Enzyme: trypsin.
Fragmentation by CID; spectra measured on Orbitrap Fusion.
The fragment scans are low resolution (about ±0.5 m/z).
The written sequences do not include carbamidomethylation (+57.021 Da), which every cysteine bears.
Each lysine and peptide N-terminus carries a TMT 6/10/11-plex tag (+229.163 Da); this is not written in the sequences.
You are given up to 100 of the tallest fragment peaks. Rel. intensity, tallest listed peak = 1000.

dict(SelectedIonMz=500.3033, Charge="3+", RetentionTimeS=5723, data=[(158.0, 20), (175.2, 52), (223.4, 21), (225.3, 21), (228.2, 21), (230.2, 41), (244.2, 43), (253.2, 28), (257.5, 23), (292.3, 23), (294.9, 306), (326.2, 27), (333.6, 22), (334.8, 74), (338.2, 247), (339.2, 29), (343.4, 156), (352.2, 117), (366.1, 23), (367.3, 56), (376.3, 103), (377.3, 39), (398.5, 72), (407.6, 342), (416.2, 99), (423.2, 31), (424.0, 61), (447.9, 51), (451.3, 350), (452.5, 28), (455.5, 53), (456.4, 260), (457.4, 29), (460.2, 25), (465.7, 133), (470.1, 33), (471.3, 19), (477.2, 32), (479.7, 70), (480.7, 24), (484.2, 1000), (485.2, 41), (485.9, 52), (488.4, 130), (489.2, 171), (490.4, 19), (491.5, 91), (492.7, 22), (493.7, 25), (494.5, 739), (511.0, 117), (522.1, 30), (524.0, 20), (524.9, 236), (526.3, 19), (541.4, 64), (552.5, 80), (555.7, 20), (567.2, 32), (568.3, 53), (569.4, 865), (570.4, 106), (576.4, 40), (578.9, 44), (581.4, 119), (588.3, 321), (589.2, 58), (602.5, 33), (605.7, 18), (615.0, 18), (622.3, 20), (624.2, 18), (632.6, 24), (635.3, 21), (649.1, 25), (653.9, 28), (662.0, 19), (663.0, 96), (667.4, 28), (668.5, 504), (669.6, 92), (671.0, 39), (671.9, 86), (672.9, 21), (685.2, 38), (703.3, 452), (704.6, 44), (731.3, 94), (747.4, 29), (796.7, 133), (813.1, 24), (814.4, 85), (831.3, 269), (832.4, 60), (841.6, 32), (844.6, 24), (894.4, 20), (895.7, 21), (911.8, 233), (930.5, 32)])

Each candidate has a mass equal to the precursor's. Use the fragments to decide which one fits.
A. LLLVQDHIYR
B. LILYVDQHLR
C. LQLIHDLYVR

LLLVQDHIYR (A).

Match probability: 0.99
Interpreted peaks:
y1: 175.2
y4++: 294.9
y2: 338.2
b1 or y5-H2O++: 343.4
y5++: 352.2
y6++: 416.2
y3: 451.3
y3 13C: 452.5
b2: 456.4
b2 13C: 457.4
y7++: 465.7
precursor-H2O+++: 494.5
b7++: 524.9
a3: 541.4
b3: 569.4
b3 13C: 570.4
y9++: 578.9
b8++: 581.4
y4: 588.3
y4 13C: 589.2
b9++: 663.0
b4: 668.5
b4 13C: 669.6
y5: 703.3
b5: 796.7
y6-NH3: 814.4
y6: 831.3
y6 13C: 832.4
y7: 930.5